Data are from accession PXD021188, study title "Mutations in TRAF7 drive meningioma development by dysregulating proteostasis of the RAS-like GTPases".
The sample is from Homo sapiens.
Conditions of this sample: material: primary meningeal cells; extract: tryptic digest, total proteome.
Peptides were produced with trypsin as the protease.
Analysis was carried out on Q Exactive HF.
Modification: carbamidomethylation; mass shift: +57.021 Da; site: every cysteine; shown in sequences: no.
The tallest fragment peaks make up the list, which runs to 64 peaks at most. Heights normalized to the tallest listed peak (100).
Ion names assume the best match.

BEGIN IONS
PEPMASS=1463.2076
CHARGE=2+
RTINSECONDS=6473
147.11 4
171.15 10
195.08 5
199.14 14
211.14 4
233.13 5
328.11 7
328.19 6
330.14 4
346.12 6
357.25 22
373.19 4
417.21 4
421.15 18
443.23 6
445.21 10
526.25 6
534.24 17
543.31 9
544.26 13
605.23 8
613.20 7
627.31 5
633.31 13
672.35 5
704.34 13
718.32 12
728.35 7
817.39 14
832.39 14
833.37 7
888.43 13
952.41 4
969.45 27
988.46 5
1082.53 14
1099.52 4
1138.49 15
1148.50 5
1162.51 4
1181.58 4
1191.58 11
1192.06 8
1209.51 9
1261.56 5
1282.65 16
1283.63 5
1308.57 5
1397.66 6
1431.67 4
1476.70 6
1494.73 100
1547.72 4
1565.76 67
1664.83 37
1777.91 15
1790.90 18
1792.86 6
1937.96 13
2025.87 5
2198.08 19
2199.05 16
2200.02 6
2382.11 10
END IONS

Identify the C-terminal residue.
K = lysine.

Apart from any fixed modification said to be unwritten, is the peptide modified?
Nope.

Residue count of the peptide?
It contains 26 residues.

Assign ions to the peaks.
147.11 is y1, 357.25 is y3, 543.31 is y5, 672.35 is y6, 832.39 is y7, 969.45 is y8, 1082.53 is y9, 1181.58 is y10, 1282.65 is y11, 1397.66 is y12, 1494.73 is y13, 1565.76 is y14, 1664.83 is y15, 1777.91 is y16, 1937.96 is y17, 2198.08 is y19, 1099.52 is y19++, 2382.11 is y21, 1191.58 is y21++, 199.14 is b2, 328.19 is b3, 544.26 is b5, 728.35 is b7, 988.46 is b9, 1148.50 is b10, 1261.56 is b11, 1431.67 is b13, 1192.06 is b21++, 952.41 is y8-NH3, 1476.70 is y13-H2O, 1547.72 is y14-H2O, 526.25 is b5-H2O, 171.15 is a2, 211.14 is internal-PI, 328.11 is internal-ETD-H2O, 346.12 is internal-ETD, 373.19 is internal-CIV, 421.15 is internal-PYC, 445.21 is internal-PSPY, 534.24 is internal-PYCI, 633.31 is internal-PYCIV, 704.34 is internal-PYCIVA, 718.32 is internal-PSPYCI

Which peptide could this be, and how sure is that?
VVETDPSPYCIVAPDTVIHCEGEPIK (99%)

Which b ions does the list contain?
b2, b3, b5, b7, b9, b10, b11, b13 and b21.

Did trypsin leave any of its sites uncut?
Zero.

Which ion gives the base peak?
The ion y13 accounts for m/z 1494.73: the last 13 residues (PDTVIHCEGEPIK), charge 1+.

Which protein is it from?
Transitional endoplasmic reticulum ATPase (VCP, P55072), residues 165 to 190.